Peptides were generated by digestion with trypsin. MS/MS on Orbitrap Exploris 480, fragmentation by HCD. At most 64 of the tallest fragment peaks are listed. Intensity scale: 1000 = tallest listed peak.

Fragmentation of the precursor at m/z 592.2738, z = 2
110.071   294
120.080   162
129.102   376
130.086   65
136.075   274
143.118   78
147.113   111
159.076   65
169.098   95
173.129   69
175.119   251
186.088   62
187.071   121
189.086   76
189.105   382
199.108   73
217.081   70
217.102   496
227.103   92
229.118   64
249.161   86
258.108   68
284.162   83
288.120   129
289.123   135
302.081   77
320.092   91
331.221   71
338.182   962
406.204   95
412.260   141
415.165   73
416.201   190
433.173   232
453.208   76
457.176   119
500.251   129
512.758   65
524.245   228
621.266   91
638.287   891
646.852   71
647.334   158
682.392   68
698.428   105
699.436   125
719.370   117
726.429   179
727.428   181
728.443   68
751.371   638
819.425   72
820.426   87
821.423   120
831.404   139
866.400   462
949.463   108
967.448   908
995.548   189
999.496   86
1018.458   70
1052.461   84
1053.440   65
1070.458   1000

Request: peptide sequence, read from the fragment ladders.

The precursor, m/z 592.2738 with charge state 2+, has neutral mass 1182.533 Da.

y ladder from the C-terminus, baseline water + proton = 19.018:
y1 175.119: +156.101 = R
y2 338.182: +163.063 = Y
y3 453.208: +115.026 = D
y4 524.245: +71.037 = A
y5 638.287: +114.042 = N
y6 751.371: +113.084 = L/I
y7 866.400: +115.029 = D
y8 967.448: +101.048 = T
y9 1070.458: +103.010 = C
From the last y ion up to MH+: 113.08 = L/I

b ladder as read from the N-terminus, with a proton (1.007) as the base:
b2 217.102: +216.095 = a gap that could be C + L/I
b4 433.173: +216.071 = a gap that could be D + T, or E + S

The peptide that matches is ICTDINADYR, with a calculated mass of 1182.534 Da. Note that the steps do not separate L from I.

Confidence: confident, 99%
Interpreted peaks:
y_1 175.119
y_2 338.182
y_3 453.208
y_4 524.245
y_5 638.287
y_6 751.371
y_7 866.400
y_8 967.448
y_9 1070.458
b_2 217.102
b_4 433.173
y_5-NH3 621.266
b_4-H2O 415.165
a_2 189.105
int. AD-CO 159.076
int. NA 186.088
int. AD 187.071
int. TD-CO 189.086
int. TD 217.081
int. DI 229.118
int. CTD-H2O 302.081
int. CTD 320.092
Y immonium 136.075